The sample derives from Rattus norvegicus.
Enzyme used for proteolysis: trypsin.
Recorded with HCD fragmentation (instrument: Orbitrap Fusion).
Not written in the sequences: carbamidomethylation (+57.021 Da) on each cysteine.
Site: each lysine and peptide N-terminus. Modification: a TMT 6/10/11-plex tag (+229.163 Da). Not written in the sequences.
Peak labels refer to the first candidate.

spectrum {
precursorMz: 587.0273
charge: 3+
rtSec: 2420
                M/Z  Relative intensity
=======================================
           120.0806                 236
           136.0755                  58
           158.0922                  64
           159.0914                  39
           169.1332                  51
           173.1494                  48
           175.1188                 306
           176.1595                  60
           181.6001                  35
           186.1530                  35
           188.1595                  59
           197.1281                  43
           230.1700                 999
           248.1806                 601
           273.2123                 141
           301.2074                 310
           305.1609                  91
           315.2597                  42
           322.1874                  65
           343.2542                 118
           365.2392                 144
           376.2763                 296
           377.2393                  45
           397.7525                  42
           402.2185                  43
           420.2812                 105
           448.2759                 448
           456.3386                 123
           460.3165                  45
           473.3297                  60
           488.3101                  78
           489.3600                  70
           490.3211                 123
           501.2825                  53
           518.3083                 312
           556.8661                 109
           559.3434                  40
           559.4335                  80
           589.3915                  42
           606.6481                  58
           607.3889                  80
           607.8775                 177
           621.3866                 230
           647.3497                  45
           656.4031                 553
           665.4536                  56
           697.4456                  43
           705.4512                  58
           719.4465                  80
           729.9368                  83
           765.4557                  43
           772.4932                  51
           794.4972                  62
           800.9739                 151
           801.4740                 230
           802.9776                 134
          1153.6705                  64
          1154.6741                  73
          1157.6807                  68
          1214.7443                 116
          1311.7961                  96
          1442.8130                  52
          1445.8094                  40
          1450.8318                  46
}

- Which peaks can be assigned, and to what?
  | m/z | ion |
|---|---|
| 175.1188 | y1 +R |
| 322.1874 | y2 +F |
| 518.3083 | y4 +PV |
| 647.3497 | y5 +E |
| 1214.7443 | y8 +PLK |
| 607.8775 | y8^2 |
| 1311.7961 | y9 +P |
| 656.4031 | y9^2 |
| 729.9368 | y10^2 +F |
| 301.2074 | b1 +A |
| 448.2759 | b2 +F |
| 556.8661 | b6^2 |
| 621.3866 | b7^2 +E |
| 719.4465 | b9^2 +PV |
| 158.0922 | y1-NH3 |
| 305.1609 | y2-NH3 |
| 501.2825 | y4-NH3 |
| 273.2123 | a1 |
| 420.2812 | a2 |
| 169.1332 | int(PV-CO) |
| 197.1281 | int(PV) |
| 665.4536 | int(PPLK) |
| 697.4456 | int(PLKE) |
| 794.4972 | int(PPLKE) |
| 120.0806 | imm(F) |
| 230.1700 | whole tag |

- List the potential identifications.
  AFPPLKEPVFR (prob. 99%)

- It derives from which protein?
  Small ribosomal subunit protein mS23 (Mrps23, D3ZIN7), residues 37 to 47.